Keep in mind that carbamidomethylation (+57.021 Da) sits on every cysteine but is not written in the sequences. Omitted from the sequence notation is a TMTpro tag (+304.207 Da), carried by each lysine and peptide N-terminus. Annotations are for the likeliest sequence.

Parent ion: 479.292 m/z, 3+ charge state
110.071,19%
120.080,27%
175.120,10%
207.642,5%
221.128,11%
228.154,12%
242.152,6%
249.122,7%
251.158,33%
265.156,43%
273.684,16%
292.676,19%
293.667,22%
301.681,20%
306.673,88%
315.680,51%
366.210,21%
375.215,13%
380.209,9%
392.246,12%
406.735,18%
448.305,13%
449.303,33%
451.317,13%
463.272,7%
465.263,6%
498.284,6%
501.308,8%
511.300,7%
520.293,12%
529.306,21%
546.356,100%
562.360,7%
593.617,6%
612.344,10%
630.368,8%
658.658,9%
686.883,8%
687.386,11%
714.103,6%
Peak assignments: -
Hits: no reliable match

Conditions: Sample source (organism): Homo sapiens. Sample conditions: run type: fraction series; material: spinal cord tissue; extract: high-pH reversed-phase peptide fraction; fraction: 05. Peptides were produced with trypsin as the protease. Note that the data were acquired on Orbitrap Astral with HCD fragmentation.